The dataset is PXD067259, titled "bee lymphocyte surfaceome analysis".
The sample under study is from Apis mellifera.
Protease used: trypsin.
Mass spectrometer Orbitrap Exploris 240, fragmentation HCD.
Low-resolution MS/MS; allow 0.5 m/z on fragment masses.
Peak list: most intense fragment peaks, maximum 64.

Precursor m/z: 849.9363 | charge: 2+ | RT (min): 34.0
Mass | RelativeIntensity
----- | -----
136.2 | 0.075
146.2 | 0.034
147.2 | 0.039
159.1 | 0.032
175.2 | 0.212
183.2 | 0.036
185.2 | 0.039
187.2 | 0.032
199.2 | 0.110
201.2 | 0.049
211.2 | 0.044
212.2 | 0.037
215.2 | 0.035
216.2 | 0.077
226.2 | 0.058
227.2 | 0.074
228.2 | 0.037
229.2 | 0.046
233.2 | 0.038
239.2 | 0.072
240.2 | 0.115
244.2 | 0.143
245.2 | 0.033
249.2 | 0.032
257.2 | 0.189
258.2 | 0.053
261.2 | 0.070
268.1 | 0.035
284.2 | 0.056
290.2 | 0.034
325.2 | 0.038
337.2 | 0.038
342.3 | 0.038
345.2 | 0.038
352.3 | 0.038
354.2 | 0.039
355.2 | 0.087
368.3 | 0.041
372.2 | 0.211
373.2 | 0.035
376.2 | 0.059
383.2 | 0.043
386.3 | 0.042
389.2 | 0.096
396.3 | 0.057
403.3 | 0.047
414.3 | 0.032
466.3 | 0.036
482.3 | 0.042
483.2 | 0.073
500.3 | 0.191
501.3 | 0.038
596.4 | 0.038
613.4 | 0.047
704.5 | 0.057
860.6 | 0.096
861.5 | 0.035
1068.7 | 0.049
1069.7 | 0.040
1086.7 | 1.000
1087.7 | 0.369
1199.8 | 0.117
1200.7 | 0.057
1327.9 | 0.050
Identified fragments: 175.2 y1, 216.2 a2, 226.2 b2-H2O, 227.2 b2-NH3, 244.2 b2, 290.2 y2, 354.2 b3-H2O, 355.2 b3-NH3, 372.2 b3, 373.2 b3 isotope, 386.3 y3-NH3, 403.3 y3, 482.3 b4-H2O, 483.2 b4-NH3, 500.3 b4, 501.3 b4 isotope, 596.4 b5-NH3, 613.4 b5, 704.5 y6, 860.6 y8, 861.5 y8 isotope, 1068.7 y10-H2O, 1086.7 y10, 1087.7 y10 isotope, 1199.8 y11, 1200.7 y11 isotope, 1327.9 y12
Plausible peptides: {"NEQQIPEGVSTIIDR": 0.99}
Modifications: none | Elemental formula: C71H119N21O27 | Mass error: -0.2 ppm | Matched intensity: 63% | Bond coverage: 9 of 14 | Species: Apis mellifera | Precursor neutral mass: 1697.858 Da | Residues whose order the peaks leave open: N1-E2, P6-E7, G8-V9, S10-I12